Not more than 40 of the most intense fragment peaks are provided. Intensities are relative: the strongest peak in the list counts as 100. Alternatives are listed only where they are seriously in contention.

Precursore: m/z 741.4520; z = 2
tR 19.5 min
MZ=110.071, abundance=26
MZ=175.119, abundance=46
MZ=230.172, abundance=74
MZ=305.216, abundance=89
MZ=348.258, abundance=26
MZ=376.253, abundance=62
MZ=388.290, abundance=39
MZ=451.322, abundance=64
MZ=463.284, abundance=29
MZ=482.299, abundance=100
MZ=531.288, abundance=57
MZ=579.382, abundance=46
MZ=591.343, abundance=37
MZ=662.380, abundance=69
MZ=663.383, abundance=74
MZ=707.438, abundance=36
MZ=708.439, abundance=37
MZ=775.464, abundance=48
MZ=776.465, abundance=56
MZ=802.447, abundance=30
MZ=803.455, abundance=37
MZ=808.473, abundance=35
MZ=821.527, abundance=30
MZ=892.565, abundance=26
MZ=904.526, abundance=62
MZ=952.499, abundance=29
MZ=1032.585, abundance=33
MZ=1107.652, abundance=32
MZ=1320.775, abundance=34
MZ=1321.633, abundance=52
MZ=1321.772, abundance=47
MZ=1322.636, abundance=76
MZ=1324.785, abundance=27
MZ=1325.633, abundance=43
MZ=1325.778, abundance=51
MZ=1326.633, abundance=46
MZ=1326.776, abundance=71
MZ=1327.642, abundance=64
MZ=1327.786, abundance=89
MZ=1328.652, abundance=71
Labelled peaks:
m/z 305.22: cleaved tag
m/z 348.26: a1
m/z 376.25: b1
m/z 451.32: y1
m/z 463.28: b2
m/z 579.38: y2
m/z 591.34: b3
m/z 662.38: b4
m/z 707.44: y3
m/z 775.46: b5
Shortlist: {"(tmtpro)-ASQALQQK(tmtpro)": "near certain"}
Mods: a TMTpro tag on the N-terminus and a TMTpro tag on K8; Formula: C52[13C]14H114N14[15N]4O19; Calculated mass: 1480.8859 Da; Matched intensity: 25%; Bond coverage: 7 of 7; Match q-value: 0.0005; Source protein: SEC14 domain and spectrin repeat-containing protein 1 (SESTD1, Q86VW0); Protein positions: 308-315; Organism: Homo sapiens; Precursor neutral mass: 1480.889 Da; Order not fixed by the main ion series: none

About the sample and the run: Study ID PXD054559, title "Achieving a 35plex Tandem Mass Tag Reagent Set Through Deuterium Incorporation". Sample source (organism): Homo sapiens. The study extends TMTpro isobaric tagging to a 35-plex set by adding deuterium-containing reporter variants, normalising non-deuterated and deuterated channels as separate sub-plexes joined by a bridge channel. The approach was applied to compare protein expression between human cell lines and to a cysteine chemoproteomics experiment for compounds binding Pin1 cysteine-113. Sample details: material: cells. Digestion protease: trypsin. Fragmentation | HCD.